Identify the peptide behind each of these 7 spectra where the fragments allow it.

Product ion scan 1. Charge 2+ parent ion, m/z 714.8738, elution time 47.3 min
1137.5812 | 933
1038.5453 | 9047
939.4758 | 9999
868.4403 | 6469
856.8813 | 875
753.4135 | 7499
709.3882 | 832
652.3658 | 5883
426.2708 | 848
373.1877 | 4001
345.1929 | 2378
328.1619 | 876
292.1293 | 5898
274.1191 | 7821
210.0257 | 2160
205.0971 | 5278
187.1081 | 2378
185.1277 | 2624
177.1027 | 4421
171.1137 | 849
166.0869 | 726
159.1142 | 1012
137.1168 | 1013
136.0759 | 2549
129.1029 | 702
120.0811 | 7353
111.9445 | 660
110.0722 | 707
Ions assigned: [(185.1277, "y1 +R[Label:13C(6)15N(4)]"), (426.2708, "y3 +LQ"), (652.3658, "y5 +PE"), (753.4135, "y6 +T"), (868.4403, "y7 +D"), (939.4758, "y8 +A"), (1038.5453, "y9 +V"), (205.0971, "b2 +GF"), (292.1293, "b3 +S"), (274.1191, "b3-H2O"), (373.1877, "b4-H2O"), (177.1027, "a2"), (159.1142, "internal-SV-CO"), (171.1137, "internal-VA"), (187.1081, "internal-SV"), (120.0811, "imm. F")]
Possible peptides: {"GFSVVADTPELQR[Label:13C(6)15N(4)]": "99%"}
Mass error: +3.2 ppm | Order not shown by the fragments: G1-F2, P9-E10, L11-Q12

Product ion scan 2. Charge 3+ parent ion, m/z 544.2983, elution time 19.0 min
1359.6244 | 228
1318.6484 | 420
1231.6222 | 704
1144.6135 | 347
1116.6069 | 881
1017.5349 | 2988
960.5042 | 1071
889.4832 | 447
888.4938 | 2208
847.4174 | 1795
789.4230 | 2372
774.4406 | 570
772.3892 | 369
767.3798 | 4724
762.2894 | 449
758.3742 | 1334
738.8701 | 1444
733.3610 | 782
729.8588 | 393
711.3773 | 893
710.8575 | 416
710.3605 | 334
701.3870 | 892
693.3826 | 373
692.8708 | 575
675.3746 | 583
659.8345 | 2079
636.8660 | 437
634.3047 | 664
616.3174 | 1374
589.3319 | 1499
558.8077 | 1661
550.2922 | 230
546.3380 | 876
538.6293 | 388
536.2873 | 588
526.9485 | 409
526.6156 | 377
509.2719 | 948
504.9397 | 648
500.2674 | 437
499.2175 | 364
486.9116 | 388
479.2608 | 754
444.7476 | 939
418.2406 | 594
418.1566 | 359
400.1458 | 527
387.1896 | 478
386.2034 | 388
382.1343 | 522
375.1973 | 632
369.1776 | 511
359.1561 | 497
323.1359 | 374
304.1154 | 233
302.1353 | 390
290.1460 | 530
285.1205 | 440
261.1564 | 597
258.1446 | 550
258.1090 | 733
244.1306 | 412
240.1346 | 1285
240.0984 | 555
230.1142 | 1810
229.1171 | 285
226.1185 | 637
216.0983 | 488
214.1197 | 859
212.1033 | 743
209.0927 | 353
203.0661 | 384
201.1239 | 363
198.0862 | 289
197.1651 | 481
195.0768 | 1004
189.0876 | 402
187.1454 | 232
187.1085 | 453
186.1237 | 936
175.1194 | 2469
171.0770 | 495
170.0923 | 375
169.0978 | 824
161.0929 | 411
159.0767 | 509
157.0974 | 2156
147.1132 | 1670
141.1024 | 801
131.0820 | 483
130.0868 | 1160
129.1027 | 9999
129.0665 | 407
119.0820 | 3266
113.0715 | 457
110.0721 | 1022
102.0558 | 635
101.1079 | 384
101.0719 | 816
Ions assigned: [(147.1132, "y1 +K"), (261.1564, "y2 +N"), (131.0820, "y2^2+"), (375.1973, "y3 +N"), (589.3319, "y5 +TL"), (774.4406, "y6 +K[Carbamidomethyl]"), (1144.6135, "y9 +EQI"), (636.8660, "y10^2+ +K"), (701.3870, "y11^2+ +E"), (230.1142, "b2 +TQ"), (359.1561, "b3 +E"), (244.1306, "b4^2+ +K"), (129.1027, "y1-H2O"), (130.0868, "y1-NH3"), (692.8708, "y11-NH3^2+"), (212.1033, "b2-H2O"), (538.6293, "parent-NH3^3+"), (101.0719, "imm. Q"), (101.1079, "imm. K"), (102.0558, "imm. E")]
Possible peptides: {"TQEKEQIK[Carbamidomethyl]TLNNK": "25%", "TQEK[Carbamidomethyl]EQIKTLNNK": "10%", "other": "65%"}

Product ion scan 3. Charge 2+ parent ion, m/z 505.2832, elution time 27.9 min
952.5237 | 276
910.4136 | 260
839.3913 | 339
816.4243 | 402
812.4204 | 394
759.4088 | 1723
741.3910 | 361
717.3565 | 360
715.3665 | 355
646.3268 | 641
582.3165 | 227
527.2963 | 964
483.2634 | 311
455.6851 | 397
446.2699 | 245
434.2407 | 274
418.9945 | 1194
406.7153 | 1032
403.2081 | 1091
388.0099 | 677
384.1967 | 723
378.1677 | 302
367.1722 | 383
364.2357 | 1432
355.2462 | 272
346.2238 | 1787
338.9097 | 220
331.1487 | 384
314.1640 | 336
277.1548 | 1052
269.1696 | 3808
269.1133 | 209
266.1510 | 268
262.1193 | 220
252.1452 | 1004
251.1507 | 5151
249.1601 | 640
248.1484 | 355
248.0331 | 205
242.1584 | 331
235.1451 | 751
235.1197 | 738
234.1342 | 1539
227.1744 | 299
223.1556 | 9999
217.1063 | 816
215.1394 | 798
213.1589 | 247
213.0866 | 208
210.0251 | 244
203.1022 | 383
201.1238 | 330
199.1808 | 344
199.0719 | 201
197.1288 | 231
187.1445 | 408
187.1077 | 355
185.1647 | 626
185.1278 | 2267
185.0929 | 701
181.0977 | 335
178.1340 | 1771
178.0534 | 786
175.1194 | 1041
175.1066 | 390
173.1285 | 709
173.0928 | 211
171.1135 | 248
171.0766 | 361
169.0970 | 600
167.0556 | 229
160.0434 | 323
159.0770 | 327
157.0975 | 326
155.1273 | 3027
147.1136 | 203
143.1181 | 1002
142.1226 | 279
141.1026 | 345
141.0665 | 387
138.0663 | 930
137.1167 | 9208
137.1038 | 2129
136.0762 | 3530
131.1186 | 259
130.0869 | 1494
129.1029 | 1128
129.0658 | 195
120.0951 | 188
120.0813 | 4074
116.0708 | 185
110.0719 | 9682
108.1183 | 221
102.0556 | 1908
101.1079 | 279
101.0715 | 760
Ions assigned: [(155.1273, "y1 +K[Label:13C(6)15N(2)]"), (269.1696, "y2 +N"), (384.1967, "y3 +D"), (483.2634, "y4 +V"), (646.3268, "y5 +Y"), (759.4088, "y6 +I"), (251.1507, "b2 +HI"), (364.2357, "b3 +I"), (527.2963, "b4 +Y"), (741.3910, "b6 +VD"), (137.1167, "y1-H2O"), (252.1452, "y2-NH3"), (367.1722, "y3-NH3"), (346.2238, "b3-H2O"), (223.1556, "a2"), (199.1808, "internal-II-CO"), (227.1744, "internal-II"), (249.1601, "internal-IY-CO"), (277.1548, "internal-IY"), (378.1677, "internal-YVD"), (110.0719, "imm. H"), (136.0762, "imm. Y")]
Possible peptides: {"HIIYVDNK[Label:13C(6)15N(2)]": "99%"}
Mass error: +3.4 ppm | Order not shown by the fragments: H1-I2

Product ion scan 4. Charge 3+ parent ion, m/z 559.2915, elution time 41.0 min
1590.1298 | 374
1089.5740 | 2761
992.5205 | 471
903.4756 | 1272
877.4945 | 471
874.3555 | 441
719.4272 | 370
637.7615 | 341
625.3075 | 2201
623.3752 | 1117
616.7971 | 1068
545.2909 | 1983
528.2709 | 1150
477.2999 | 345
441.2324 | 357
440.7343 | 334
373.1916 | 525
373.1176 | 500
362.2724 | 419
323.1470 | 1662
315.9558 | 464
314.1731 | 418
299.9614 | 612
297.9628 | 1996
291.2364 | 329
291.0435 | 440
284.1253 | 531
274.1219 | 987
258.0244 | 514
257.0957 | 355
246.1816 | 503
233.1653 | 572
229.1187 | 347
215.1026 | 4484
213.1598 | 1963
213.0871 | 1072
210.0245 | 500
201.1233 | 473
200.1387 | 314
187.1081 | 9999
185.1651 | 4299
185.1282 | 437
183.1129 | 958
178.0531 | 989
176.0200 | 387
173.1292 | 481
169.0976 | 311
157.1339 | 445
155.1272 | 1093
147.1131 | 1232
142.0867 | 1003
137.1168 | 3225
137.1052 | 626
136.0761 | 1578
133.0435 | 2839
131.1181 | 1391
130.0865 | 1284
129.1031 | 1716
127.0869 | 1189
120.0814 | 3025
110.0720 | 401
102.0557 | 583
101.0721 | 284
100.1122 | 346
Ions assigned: [(155.1272, "y1 +K[Label:13C(6)15N(2)]"), (291.2364, "y2 +K[Label:13C(6)15N(2)]"), (362.2724, "y3 +A"), (477.2999, "y4 +D"), (719.4272, "y6 +LE"), (877.4945, "y8 +AS"), (992.5205, "y9 +D"), (1089.5740, "y10 +P"), (545.2909, "y10^2+"), (625.3075, "y11^2+ +C[Carbamidomethyl]"), (215.1026, "b2 +DV"), (314.1731, "b3 +V"), (137.1168, "y1-H2O"), (173.1292, "y3-NH3^2+"), (616.7971, "y11-NH3^2+"), (187.1081, "a2"), (284.1253, "internal-PDA"), (373.1176, "internal-C[Carbamidomethyl]PD"), (373.1916, "internal-VIC[Carbamidomethyl]"), (102.0557, "imm. E"), (133.0435, "imm. C(cam)")]
Possible peptides: {"DVVIC[Carbamidomethyl]PDASLEDAK[Label:13C(6)15N(2)]K[Label:13C(6)15N(2)]": "99%"}
Mass error: +3.4 ppm | Order not shown by the fragments: D1-V2, A8-S9, L10-E11

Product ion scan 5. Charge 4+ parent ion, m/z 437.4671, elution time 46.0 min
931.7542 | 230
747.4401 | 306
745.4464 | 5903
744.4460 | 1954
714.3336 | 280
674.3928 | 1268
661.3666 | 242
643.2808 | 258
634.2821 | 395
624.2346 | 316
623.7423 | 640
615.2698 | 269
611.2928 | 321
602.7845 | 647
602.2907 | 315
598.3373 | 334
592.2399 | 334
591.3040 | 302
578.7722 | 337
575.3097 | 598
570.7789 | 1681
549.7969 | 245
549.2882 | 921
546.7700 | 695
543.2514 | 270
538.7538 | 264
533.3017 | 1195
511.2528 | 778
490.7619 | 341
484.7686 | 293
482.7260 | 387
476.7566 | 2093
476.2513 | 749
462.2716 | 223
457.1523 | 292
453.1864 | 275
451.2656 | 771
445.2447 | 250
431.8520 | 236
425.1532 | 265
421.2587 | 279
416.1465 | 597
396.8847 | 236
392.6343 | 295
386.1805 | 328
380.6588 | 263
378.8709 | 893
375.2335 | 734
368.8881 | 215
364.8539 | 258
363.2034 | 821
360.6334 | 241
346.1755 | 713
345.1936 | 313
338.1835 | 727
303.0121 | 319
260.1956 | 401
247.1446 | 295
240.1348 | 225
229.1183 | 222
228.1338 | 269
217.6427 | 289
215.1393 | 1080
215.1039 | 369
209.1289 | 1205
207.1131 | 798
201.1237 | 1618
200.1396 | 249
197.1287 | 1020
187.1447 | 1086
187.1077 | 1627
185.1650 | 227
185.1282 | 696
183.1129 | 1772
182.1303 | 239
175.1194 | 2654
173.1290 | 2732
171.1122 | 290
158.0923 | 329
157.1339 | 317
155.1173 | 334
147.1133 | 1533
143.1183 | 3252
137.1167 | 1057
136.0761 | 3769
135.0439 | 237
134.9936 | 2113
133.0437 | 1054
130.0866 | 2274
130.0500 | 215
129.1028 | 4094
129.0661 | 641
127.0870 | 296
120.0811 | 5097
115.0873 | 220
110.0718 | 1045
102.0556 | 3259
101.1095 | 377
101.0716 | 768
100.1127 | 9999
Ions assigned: [(147.1133, "y1 +K"), (260.1956, "y2 +I"), (187.1447, "y3^2+ +L"), (543.2514, "y9^2+"), (578.7722, "y10^2+ +A"), (200.1396, "b2 +KA"), (363.2034, "b3 +Y"), (462.2716, "b4 +V"), (611.2928, "b11^2+"), (129.1028, "y1-H2O"), (130.0866, "y1-NH3"), (511.2528, "y9-CH4SO^2+"), (546.7700, "y10-CH4SO^2+"), (634.2821, "y11-H2O^2+"), (182.1303, "b2-H2O"), (183.1129, "b2-NH3"), (345.1936, "b3-H2O"), (346.1755, "b3-NH3"), (445.2447, "b4-NH3"), (602.2907, "b11-H2O^2+"), (602.7845, "b11-NH3^2+"), (101.0716, "imm. Q"), (102.0556, "imm. E"), (136.0761, "imm. Y")]
Possible peptides: {"KAYVEANQM[Oxidation]LGDLIK with a calcium ion in place of two protons (+37.947 Da) (unlocalised)": "90%"}

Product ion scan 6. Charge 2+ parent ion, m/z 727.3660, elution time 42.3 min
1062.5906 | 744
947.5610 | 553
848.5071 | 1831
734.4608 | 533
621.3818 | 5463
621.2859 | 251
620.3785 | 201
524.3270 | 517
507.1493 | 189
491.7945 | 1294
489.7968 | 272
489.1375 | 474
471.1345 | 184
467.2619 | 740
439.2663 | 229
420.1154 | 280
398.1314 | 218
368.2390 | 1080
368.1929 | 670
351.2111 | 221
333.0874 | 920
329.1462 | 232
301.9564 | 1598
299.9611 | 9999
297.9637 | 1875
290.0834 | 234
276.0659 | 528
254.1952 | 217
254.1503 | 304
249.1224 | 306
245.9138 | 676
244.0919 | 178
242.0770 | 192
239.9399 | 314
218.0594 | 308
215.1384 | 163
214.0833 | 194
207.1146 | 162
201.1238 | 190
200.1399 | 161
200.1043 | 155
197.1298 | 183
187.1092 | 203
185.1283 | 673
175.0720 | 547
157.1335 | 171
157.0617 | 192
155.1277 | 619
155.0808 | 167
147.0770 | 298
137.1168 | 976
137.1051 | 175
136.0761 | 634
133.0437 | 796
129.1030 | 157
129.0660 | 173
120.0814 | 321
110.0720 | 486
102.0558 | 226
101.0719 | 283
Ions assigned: [(155.1277, "y1 +K[Label:13C(6)15N(2)]"), (254.1952, "y2 +V"), (368.2390, "y3 +N"), (524.3270, "y5 +GV"), (621.3818, "y6 +P"), (734.4608, "y7 +L"), (848.5071, "y8 +N"), (947.5610, "y9 +V"), (1062.5906, "y10 +D"), (175.0720, "b2 +SS"), (507.1493, "b5 +GC[Carbamidomethyl]D"), (137.1168, "y1-H2O"), (351.2111, "y3-NH3"), (157.0617, "b2-H2O"), (214.0833, "b3-H2O"), (489.1375, "b5-H2O"), (147.0770, "a2"), (254.1503, "internal-PGV"), (329.1462, "internal-DVN"), (333.0874, "internal-GC[Carbamidomethyl]D"), (368.1929, "internal-PGVN"), (420.1154, "internal-SGC[Carbamidomethyl]D"), (467.2619, "internal-PGVNV"), (133.0437, "imm. C(cam)")]
Possible peptides: {"SSGC[Carbamidomethyl]DVNLPGVNVK[Label:13C(6)15N(2)]": "99%"}
Mass error: +3.6 ppm | Order not shown by the fragments: G3-C4, G10-V11

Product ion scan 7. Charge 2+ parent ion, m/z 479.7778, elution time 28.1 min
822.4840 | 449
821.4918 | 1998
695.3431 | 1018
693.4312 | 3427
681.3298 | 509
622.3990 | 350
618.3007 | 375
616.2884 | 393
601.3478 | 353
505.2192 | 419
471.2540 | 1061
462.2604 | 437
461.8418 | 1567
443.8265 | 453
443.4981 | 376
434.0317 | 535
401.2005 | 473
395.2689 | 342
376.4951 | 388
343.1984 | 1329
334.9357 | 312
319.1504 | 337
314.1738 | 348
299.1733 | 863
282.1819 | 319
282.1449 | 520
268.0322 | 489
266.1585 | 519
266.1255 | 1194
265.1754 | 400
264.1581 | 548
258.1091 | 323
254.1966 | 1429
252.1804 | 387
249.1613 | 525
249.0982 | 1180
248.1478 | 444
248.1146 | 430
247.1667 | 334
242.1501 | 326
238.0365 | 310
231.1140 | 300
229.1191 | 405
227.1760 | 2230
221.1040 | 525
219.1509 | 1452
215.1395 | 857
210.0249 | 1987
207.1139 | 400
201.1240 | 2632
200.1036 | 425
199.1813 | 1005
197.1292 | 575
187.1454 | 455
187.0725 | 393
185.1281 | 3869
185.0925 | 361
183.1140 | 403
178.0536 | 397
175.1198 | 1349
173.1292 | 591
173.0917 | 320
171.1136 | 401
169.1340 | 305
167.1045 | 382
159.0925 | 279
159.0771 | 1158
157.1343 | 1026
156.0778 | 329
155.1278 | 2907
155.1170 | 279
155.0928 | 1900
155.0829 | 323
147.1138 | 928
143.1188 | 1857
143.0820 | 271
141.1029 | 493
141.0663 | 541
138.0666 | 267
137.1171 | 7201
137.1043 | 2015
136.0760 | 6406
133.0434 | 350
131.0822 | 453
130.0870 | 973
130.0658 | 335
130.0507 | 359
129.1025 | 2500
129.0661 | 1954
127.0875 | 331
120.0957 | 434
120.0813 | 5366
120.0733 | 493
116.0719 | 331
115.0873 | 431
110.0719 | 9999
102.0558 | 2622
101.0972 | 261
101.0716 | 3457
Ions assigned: [(185.1281, "y1 +R[Label:13C(6)15N(4)]"), (282.1819, "y2 +P"), (395.2689, "y3 +L"), (622.3990, "y5 +VQ"), (693.4312, "y6 +A"), (821.4918, "y7 +Q"), (266.1255, "b2 +HQ"), (248.1146, "b2-H2O"), (249.0982, "b2-NH3"), (319.1504, "b3-H2O"), (299.1733, "internal-QAV"), (101.0716, "imm. Q"), (110.0719, "imm. H")]
Possible peptides: {"HQAVQLPR[Label:13C(6)15N(4)]": "99%"}
Mass error: +2.8 ppm | Order not shown by the fragments: V4-Q5

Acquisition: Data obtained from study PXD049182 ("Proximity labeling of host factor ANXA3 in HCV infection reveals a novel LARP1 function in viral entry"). The study looks for host proteins near annexin A3 (ANXA3) in hepatitis C virus-infected hepatoma cells, using BioID2 proximity labeling with SILAC quantification. ANXA3-BioID2 or BioID2-only cells, HCV-infected or uninfected, were biotin-labeled. Sample details: organism: Homo sapiens; hepatitis C virus; strain: Huh7.5; material: cell lysate streptavidin pull-down; extract: biotinylated proteins, streptavidin enrichment, in-gel trypsin digest. Proteins were digested with trypsin. These are HCD spectra acquired on Q Exactive.